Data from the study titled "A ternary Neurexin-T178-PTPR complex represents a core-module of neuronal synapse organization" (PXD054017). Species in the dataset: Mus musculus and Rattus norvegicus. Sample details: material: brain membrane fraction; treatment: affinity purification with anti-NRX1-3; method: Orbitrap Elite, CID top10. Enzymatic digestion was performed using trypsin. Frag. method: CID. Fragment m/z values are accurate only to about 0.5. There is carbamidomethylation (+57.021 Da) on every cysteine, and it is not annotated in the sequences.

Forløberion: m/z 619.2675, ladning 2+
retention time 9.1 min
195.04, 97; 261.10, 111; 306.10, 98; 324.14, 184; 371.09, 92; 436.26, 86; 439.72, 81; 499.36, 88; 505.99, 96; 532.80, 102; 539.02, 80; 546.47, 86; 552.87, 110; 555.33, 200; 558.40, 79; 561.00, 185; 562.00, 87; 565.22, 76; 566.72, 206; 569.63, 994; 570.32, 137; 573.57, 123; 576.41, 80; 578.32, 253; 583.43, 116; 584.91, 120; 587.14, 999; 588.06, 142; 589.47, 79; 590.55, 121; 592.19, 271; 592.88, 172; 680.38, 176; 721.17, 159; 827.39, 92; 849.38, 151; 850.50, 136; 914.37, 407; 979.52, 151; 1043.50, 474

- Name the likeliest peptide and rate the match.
  GHESM(ox)YQQNK 0.99

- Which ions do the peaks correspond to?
  1043.50: y8, 914.37: y7, 324.14: b3, 680.38: y5, 721.17: b6, 849.38: b7, 261.10: y2, 306.10: b3-H2O, 195.04: b2, 827.39: y6, 499.36: y4-H2O, 546.47: b9(2+), 558.40: b5

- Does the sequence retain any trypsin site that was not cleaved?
  None.

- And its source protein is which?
  Phospholipid phosphatase-related protein type 3 (Plppr3, Q7TPB0, Mus musculus), residues 308 to 317 (shared; other genes: 2).

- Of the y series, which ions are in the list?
  y2, y5, y6, y7 and y8.